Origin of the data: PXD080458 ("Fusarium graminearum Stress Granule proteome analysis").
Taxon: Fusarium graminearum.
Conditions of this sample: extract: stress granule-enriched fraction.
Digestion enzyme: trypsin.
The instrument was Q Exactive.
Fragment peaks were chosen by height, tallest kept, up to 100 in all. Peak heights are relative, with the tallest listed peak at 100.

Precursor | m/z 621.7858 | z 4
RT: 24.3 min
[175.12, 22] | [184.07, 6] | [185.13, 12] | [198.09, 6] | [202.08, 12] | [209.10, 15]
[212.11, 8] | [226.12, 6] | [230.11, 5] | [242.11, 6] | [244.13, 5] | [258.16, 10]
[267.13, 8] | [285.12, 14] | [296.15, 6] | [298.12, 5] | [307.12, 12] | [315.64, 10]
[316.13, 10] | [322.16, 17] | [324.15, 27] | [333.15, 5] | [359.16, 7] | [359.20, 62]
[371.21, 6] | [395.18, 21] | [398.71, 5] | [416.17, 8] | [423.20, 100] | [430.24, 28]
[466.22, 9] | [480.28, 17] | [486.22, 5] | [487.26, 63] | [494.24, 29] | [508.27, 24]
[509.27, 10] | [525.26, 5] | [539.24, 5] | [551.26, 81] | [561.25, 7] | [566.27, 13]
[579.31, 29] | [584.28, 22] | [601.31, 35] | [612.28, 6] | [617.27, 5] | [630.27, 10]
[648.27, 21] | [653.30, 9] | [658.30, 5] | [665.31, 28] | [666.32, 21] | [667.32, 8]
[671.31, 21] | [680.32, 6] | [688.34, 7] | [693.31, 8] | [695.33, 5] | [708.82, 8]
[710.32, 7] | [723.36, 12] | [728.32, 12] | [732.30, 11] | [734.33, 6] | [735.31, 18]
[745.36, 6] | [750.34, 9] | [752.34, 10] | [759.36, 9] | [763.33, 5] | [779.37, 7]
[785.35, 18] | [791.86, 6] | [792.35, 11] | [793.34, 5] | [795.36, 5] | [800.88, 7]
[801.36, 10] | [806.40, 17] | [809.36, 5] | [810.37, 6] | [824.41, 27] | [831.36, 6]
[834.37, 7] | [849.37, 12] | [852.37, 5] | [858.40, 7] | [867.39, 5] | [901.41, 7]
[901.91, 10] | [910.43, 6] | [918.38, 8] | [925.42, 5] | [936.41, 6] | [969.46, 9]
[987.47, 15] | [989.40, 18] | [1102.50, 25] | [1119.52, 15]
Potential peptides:
#1 LAWHASGTYDKETGTGGSNGATM(ox)R (firm, 99%)
Modifications: oxidation on M23 | Theoretical neutral mass: 2483.1136 Da | Intensity explained: 69% | Cleavages seen: 18 of 23 | Observed mass: 2483.114 Da
Ions assigned: {"175.12": "y1", "184.07": "internal SN-18", "185.13": "b2", "202.08": "internal SN", "209.10": "internal HA", "212.11": "y3(2+)", "230.11": "internal GAT", "244.13": "internal DK", "258.16": "y2-64", "267.13": "y5-18(2+)", "316.13": "internal GGSN", "322.16": "y2", "324.15": "y6-18(2+)", "333.15": "y6(2+)", "359.20": "y3-64", "371.21": "b3", "395.18": "internal AWH", "423.20": "y3", "430.24": "y4-64", "466.22": "internal AWHA", "480.28": "a4", "487.26": "y5-64", "494.24": "y4", "508.27": "b4", "551.26": "y5", "579.31": "b5", "601.31": "y6-64", "648.27": "y6-17", "665.31": "y6", "671.31": "b12-18(2+)", "680.32": "b12(2+)", "688.34": "y7-64", "723.36": "b7", "734.33": "y7-18", "735.31": "y7-17", "745.36": "y8-64", "752.34": "y7", "759.36": "b14(2+)", "800.88": "b15-18(2+)", "801.36": "b15-17(2+)", "806.40": "b8-18", "809.36": "y8", "824.41": "b8", "901.41": "b18-18(2+)", "901.91": "b18-17(2+)", "910.43": "b18(2+)", "969.46": "b9-18", "987.47": "b9", "1102.50": "b10"}